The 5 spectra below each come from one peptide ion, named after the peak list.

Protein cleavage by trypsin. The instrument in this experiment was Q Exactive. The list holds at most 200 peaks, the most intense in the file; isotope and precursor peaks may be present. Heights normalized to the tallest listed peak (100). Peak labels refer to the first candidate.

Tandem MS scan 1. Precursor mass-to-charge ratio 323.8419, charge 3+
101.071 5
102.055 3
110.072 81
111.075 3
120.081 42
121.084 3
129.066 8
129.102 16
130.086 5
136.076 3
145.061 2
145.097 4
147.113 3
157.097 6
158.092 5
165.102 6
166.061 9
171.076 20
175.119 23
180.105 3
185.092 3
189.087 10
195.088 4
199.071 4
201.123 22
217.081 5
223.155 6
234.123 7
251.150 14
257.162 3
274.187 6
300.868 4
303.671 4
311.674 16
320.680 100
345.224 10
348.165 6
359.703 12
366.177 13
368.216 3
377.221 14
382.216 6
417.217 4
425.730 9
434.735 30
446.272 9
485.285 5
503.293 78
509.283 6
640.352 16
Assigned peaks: {"110.072": "imm(H)", "111.075": "imm(H) 13C", "158.092": "y1-NH3+", "175.119": "y1+", "189.087": "a2+", "195.088": "internal HG", "199.071": "b2-H2O+", "217.081": "b2+", "223.155": "internal LH-CO", "251.150": "internal LH", "257.162": "y2-NH3+", "274.187": "y2+", "311.674": "y6-H2O++", "320.680": "y6++", "345.224": "y3+", "366.177": "internal DLH", "368.216": "y7-H2O++", "377.221": "y7++", "425.730": "y8-H2O++", "434.735": "y8++", "446.272": "y4+", "485.285": "y5-H2O+", "503.293": "y5+", "640.352": "y6+"}
Putative IDs: {"TDLHGTAVR": "very high"}
Monoisotopic mass: 968.5039 Da
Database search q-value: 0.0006
Neutral mass: 968.504 Da

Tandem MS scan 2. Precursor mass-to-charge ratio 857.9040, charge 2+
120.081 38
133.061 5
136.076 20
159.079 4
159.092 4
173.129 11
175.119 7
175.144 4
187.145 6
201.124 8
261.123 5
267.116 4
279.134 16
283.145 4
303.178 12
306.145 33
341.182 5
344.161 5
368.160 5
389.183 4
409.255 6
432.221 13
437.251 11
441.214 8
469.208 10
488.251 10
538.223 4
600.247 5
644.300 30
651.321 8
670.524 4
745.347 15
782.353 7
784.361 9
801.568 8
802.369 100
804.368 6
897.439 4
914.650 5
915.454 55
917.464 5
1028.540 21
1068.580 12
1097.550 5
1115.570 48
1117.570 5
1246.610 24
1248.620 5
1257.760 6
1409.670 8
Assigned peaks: {"120.081": "imm(F)", "136.076": "imm(Y)", "159.079": "b2+", "173.129": "internal SL-CO", "175.119": "y1+", "201.124": "internal SL", "303.178": "y2+", "306.145": "b3+", "368.160": "internal GFY", "432.221": "y3+", "441.214": "a4+", "469.208": "b4+", "600.247": "b5+", "644.300": "y5+", "745.347": "y6+", "782.353": "b7-H2O+", "784.361": "y7-H2O+", "802.369": "y7+", "897.439": "y8-H2O+", "915.454": "y8+", "1028.540": "y9+", "1097.550": "y10-H2O+", "1115.570": "y10+", "1246.610": "y11+", "1409.670": "y12+"}
Putative IDs: {"TGFYMSLIGTPDEQR": "high"}
Monoisotopic mass: 1713.8032 Da
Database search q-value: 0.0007
Neutral mass: 1713.793 Da

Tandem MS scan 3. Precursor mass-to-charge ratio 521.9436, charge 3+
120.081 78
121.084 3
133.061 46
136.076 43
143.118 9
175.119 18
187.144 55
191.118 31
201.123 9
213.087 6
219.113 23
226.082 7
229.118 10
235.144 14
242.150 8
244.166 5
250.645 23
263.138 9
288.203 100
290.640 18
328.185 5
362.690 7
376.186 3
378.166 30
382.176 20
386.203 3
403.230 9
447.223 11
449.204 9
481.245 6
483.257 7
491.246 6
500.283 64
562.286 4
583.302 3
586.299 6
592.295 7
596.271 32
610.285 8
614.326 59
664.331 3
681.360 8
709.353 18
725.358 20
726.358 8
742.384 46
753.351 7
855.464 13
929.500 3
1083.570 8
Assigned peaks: {"120.081": "imm(F)", "121.084": "imm(F) 13C", "136.076": "imm(Y)", "175.119": "y1+", "191.118": "a2+", "201.123": "internal DI-CO", "213.087": "internal PD", "219.113": "b2+", "229.118": "internal DI", "235.144": "internal YV-CO", "242.150": "internal LQ", "250.645": "y4++", "263.138": "internal YV", "288.203": "y2+", "328.185": "internal VDI", "362.690": "y6-H2O++", "378.166": "internal YVD", "382.176": "b3+", "386.203": "y3-NH3+", "403.230": "y3+", "449.204": "internal AYVD", "481.245": "b4+", "483.257": "y4-NH3+", "500.283": "y4+", "596.271": "b5+", "614.326": "y5+", "681.360": "a6+", "709.353": "b6+", "725.358": "y6-NH3+", "726.358": "y6-NH3+ 13C", "742.384": "y6+", "855.464": "y7+", "1083.570": "y9+"}
Putative IDs: {"FAYVDILQNPDIR": "very high"}
Monoisotopic mass: 1562.8093 Da
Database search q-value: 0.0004
Neutral mass: 1562.809 Da

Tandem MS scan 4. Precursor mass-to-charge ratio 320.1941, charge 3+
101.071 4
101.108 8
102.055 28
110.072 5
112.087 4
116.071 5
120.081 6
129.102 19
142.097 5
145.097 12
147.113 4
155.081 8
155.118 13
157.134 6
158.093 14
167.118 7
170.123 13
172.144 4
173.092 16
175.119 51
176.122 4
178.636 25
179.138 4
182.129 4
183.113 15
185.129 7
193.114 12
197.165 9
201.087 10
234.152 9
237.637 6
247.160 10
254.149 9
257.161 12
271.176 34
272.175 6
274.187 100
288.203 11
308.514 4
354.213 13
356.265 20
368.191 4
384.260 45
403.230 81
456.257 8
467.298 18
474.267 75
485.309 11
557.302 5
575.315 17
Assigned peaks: {"101.108": "a1+", "102.055": "imm(E)", "112.087": "imm(R-NH3)", "145.097": "internal TA-CO", "155.081": "internal TA-H2O", "157.134": "internal AI-CO", "158.093": "y1-NH3+", "172.144": "a2+", "173.092": "internal TA", "175.119": "y1+", "176.122": "y1+ 13C", "182.129": "b2-H2O+", "183.113": "b2-NH3+", "185.129": "internal AI", "193.114": "y3-H2O++", "201.087": "internal AE", "234.152": "b5-H2O++", "237.637": "y4++", "254.149": "b3-NH3+", "257.161": "y2-NH3+", "271.176": "b3+", "274.187": "y2+", "356.265": "a4+", "384.260": "b4+", "403.230": "y3+", "456.257": "y4-H2O+", "467.298": "b5-H2O+", "474.267": "y4+", "485.309": "b5+", "557.302": "y5-H2O+", "575.315": "y5+"}
Putative IDs: {"KAAITAEVR": "very high"}
Monoisotopic mass: 957.5607 Da
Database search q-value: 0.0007
Neutral mass: 957.560 Da

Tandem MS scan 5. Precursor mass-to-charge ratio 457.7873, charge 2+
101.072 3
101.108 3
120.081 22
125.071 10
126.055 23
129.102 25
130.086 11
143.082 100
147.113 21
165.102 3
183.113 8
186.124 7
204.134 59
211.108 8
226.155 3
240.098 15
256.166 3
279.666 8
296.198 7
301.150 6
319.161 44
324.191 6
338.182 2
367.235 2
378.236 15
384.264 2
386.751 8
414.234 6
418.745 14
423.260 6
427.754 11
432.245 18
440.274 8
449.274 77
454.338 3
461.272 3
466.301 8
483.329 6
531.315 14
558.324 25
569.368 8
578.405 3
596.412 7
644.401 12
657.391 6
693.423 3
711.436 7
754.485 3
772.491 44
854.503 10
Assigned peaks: {"101.108": "imm(K)", "129.102": "a2+", "130.086": "y1-NH3+", "147.113": "y1+", "186.124": "y2-H2O+", "204.134": "y2+", "301.150": "y3-H2O+", "319.161": "y3+", "367.235": "b4-NH3+", "384.264": "b4+", "414.234": "y4-H2O+", "432.245": "y4+", "449.274": "prec-NH3++", "466.301": "b5-NH3+", "483.329": "b5+", "531.315": "y5+", "578.405": "b6-H2O+", "596.412": "b6+", "693.423": "b7-H2O+", "711.436": "b7+"}
Putative IDs: {"GVKVVIDGK": "very high"}
Monoisotopic mass: 913.5597 Da
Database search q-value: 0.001
Neutral mass: 913.560 Da